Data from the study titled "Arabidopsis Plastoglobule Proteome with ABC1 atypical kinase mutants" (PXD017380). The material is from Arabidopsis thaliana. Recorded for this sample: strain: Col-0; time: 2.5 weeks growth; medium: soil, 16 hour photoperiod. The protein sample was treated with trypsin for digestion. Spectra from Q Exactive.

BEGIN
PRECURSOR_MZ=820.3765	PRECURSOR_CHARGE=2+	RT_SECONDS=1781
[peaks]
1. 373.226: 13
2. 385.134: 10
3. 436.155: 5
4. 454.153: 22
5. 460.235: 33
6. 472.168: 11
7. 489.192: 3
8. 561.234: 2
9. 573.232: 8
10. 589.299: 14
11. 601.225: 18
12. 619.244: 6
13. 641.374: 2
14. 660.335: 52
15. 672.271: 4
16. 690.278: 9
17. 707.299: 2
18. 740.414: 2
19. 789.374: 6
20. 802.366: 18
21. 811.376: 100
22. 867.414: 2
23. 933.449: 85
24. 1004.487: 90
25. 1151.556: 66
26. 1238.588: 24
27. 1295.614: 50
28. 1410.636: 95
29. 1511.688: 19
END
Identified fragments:
589.299 y5
660.335 y6
933.449 y8
1004.487 y9
1151.556 y10
1238.588 y11
1295.614 y12
1410.636 y13
1511.688 y14
489.192 b5
707.299 b7
385.134 b4-17
472.168 b5-17
619.244 b6-17
690.278 b7-17
811.376 prec-18(2+)
Matches:
#1 QTDGSFAC(+71.04)VAESPTR, probability 0.75
Neutral mass: 1638.738 Da